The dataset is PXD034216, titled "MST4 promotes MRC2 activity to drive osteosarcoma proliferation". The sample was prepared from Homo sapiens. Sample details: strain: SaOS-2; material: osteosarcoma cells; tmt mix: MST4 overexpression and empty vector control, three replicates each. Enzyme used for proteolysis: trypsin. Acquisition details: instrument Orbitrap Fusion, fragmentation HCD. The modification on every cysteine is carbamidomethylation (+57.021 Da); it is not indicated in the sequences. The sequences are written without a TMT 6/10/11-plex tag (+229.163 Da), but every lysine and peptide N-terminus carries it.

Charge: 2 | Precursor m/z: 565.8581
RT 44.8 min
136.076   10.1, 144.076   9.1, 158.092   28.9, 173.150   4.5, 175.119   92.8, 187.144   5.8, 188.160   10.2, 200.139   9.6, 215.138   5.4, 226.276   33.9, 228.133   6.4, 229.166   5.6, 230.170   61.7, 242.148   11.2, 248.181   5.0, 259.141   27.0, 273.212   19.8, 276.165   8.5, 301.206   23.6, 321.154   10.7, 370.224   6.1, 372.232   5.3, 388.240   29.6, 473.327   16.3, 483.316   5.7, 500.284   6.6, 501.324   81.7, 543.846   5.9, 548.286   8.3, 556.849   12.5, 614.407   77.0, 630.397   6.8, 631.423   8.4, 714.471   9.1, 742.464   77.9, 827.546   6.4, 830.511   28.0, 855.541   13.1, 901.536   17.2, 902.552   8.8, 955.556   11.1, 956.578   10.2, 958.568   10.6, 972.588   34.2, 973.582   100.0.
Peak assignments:
* 175.119 = y1
* 501.324 = b3
* 742.464 = b5
* 614.407 = b4
* 230.170 = intact tag
* 388.240 = b2
* 158.092 = y1-NH3
* 830.511 = y7
* 259.141 = y2-NH3
* 301.206 = b1
* 273.212 = a1
* 473.327 = a3
* 855.541 = b6
* 556.849 = parent-H2O++
* 242.148 = LQ internal
* 714.471 = a5
* 276.165 = y2
* 630.397 = y5
* 500.284 = y4-NH3
* 370.224 = b2-H2O
* 187.144 = LT-CO internal
* 483.316 = b3-H2O
* 215.138 = LT internal
Interpretation: ASLLQLTR
How sure: near certain
Monoisotopic mass: 1129.7022 Da | Error: -0.5 ppm | Share of listed intensity explained: 66% | Bond coverage: 7 of 7 | Protein match: Kinetochore protein Spc24 (SPC24, Q8NBT2) | Observed mass: 1129.702 Da